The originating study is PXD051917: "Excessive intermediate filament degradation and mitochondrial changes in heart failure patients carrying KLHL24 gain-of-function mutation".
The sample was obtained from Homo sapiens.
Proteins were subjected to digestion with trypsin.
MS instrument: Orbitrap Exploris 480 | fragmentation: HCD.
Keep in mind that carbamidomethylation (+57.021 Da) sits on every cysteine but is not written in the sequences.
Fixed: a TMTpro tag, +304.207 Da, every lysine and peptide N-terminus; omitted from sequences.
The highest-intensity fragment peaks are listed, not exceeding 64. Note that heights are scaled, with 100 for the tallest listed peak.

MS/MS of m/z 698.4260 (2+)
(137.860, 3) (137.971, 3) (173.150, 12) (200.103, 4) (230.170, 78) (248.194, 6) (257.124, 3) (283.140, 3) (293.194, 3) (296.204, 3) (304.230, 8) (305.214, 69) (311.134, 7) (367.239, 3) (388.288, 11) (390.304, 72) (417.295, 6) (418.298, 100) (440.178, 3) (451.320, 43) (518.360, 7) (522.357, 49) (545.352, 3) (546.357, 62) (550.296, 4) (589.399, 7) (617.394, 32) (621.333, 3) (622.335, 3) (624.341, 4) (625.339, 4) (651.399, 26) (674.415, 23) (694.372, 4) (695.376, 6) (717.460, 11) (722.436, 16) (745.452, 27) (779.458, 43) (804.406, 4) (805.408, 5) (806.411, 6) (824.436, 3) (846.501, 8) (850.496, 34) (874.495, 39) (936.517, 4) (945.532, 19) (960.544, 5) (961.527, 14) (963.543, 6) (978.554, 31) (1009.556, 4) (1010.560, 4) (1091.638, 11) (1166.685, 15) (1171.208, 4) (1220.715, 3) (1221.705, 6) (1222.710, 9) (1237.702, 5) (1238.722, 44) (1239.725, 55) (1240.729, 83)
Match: IQAGAEAK (almost certain)
Modified residues: only the fixed ones
Chemical formula: C49[13C]14H108N12[15N]4O18
Precursor mass error: -0.3 ppm
Source protein: Melanoma-associated antigen D2 (MAGED2, Q9UNF1)
Organism: Homo sapiens
Precursor neutral mass: 1394.837 Da
Order taken from the database: none
Fragment assignments:
200.103 → QA internal
257.124 → QAG internal
305.214 → whole tag
390.304 → a1
418.298 → b1
451.320 → y1
518.360 → a2
522.357 → y2
546.357 → b2
589.399 → a3
617.394 → b3
651.399 → y3
674.415 → b4
717.460 → a5
722.436 → y4
745.452 → b5
779.458 → y5
846.501 → a6
850.496 → y6
874.495 → b6
945.532 → b7
960.544 → y7-H2O
961.527 → y7-NH3
978.554 → y7